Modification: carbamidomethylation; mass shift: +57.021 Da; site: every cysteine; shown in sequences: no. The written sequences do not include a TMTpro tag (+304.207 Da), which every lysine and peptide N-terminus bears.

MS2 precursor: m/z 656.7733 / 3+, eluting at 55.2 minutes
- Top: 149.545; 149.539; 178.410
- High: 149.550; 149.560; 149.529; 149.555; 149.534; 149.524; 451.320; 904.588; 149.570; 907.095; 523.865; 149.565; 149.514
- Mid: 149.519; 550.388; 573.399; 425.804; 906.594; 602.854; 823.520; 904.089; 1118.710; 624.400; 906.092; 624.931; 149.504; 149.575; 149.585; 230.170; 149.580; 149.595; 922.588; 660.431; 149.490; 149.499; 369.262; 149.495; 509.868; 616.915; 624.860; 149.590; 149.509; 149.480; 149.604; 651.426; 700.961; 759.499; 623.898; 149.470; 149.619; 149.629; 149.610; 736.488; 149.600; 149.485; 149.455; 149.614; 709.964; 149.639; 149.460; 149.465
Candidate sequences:
- KLPVVSSVVK	secure
Molecular formula: C73[13C]21H165N15[15N]6O22; Error: +0.8 ppm; Intensity explained: 19%; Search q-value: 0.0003; Protein's organism: Homo sapiens; Precursor neutral mass: 1967.298 Da; Residues whose order the peaks leave open: P3-V4
Fragment ions:
451.320: y1
550.388: y2
736.488: y4
823.520: y5
922.588: y6
1118.710: y8
369.262: b1++
425.804: b2++
523.865: b4++
573.399: b5++
616.915: b6++
660.431: b7++
709.964: b8++
759.499: b9++
651.426: b7-H2O++
700.961: b8-H2O++

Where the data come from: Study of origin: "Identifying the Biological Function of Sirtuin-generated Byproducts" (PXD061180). Sample species: Homo sapiens. Recorded for this sample: strain: HCT116; material: cell lysate; extract: soluble fraction after 48-58 °C heat gradient; multiplexed treatments: water control, O-acetyl-ADP-ribose, ADP-ribose, nicotinamide, NAD, AMP (1 mM each). Digestion enzyme: trypsin. The peptide ions were fragmented by HCD; the mass spectrometer was Orbitrap Fusion Lumos.